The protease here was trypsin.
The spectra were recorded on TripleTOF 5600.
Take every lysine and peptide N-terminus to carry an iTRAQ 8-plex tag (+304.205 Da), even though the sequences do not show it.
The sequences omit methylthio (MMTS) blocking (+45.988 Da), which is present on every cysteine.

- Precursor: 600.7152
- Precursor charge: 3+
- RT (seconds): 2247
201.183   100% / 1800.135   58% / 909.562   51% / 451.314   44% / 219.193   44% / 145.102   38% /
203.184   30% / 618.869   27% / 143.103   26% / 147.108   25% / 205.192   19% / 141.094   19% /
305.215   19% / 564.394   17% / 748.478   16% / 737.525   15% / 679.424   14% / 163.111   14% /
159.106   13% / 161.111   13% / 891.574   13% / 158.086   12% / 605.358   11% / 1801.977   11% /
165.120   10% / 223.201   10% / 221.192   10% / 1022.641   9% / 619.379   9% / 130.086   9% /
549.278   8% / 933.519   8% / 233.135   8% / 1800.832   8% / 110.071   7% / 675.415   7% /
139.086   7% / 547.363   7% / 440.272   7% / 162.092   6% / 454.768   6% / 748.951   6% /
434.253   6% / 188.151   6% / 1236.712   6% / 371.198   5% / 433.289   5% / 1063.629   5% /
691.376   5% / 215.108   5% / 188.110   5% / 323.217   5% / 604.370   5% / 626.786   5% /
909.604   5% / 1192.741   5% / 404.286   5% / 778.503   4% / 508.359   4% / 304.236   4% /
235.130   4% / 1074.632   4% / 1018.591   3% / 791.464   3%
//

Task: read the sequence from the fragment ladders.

Precursor m/z 600.7152, charge 3+, neutral mass 1799.124 Da.

y fragments, read from the C-terminus, starting with one water and one proton (19.018):
y1 451.314: +432.296 = K(+304.21)
y2 564.394: +113.080 = L/I
y3 679.424: +115.030 = D
y4 778.503: +99.079 = V
y5 891.574: +113.071 = L/I
y7 1063.629: +172.055 = perhaps D + G (order unknown)
Intact peptide (MH+) less the final y ion: 736.50 = K(+304.21) with the terminal +304.21

For the b series, read from the N-terminus and start from a proton (1.007):
b1 737.525: +736.518 = K(+304.21) with the terminal +304.21
b3 909.562: +172.037 = perhaps D + G (order unknown)
b4 1022.641: +113.079 = L/I

Reading, N- to C-terminus: K<gap 172.037>LVDLK (unresolved stretches are given as masses). Read L as L or I.

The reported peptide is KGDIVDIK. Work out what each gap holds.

172.037 = GD (calculated 172.048)
Peptide mass: 1799.128 Da (calculated).

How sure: very strong, 99%
Identified fragments: 451.314 (y1), 564.394 (y2), 618.869 (b6^2), 675.415 (b7^2), 679.424 (y3), 737.525 (b1), 778.503 (y4), 891.574 (y5), 909.562 (b3), 1022.641 (b4), 1063.629 (y7), 1800.135 (parent)